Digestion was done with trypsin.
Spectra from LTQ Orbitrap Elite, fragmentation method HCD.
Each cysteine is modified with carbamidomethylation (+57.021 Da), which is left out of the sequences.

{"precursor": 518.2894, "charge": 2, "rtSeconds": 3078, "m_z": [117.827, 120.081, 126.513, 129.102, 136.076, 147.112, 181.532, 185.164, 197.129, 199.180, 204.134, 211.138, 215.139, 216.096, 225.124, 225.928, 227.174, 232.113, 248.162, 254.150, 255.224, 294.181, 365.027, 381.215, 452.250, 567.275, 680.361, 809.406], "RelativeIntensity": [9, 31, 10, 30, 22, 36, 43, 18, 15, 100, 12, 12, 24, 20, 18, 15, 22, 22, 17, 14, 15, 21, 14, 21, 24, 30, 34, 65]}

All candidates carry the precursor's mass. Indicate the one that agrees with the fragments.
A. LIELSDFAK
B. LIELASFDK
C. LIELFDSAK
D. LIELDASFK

The answer is LIELDASFK, option D. In terms of matched b and y ions, the counts are 5 for A, 5 for B, 5 for C and 8 for D.

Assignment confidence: 0.99
Marked peaks: 147.112: y(1); 294.181: y(2); 381.215: y(3); 452.250: y(4); 567.275: y(5); 680.361: y(6); 809.406: y(7); 227.174: b(2); 129.102: y(1)-H2O; 199.180: a(2); 120.081: imm. F